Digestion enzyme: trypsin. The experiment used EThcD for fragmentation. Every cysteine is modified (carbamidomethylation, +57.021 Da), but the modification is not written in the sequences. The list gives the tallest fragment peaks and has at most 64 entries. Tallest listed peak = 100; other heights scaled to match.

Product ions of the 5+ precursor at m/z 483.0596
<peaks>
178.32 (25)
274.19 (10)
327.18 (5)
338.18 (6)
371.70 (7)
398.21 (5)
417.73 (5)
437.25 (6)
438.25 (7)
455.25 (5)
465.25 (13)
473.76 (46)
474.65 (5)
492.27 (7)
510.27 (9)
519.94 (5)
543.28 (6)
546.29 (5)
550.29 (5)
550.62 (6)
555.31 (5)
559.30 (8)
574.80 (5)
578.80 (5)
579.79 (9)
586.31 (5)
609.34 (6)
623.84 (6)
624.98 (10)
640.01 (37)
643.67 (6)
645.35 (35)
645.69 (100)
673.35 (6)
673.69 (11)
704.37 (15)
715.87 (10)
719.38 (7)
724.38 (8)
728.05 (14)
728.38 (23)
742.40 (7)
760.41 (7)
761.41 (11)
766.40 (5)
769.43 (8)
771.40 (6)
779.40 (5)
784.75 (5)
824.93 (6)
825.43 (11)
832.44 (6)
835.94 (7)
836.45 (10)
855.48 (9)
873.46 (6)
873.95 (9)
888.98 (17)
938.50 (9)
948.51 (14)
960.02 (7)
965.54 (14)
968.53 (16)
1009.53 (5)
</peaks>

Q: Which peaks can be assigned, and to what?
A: 274.19 = y2, 338.18 = internal-HLS, 371.70 = c8^2, 455.25 = y8^2, 492.27 = c10^2, 510.27 = b11-H2O^2, 519.94 = z14^3, 550.29 = c16^3, 550.62 = c16^3 M+1, 555.31 = y10^2, 623.84 = y11^2, 673.35 = c20^3, 673.69 = c20^3 M+1, 728.05 = z21^3, 728.38 = z21^3 M+1, 742.40 = c8, 760.41 = c15^2, 771.40 = y22^3, 779.40 = z14^2, 824.93 = c16^2, 825.43 = c16^2 M+1, 835.94 = z15^2, 836.45 = z15^2 M+1, 855.48 = c9, 948.51 = b10-H2O, 1009.53 = c20^2

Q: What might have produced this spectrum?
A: VNRPGGGSLQAQHLSEANIAHVR - very strong

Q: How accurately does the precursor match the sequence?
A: The m/z calculates to 483.0588, so the error is +1.6 ppm.

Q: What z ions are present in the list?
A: z14, z15 and z21.

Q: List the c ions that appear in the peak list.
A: c8, c9, c10, c15, c16 and c20.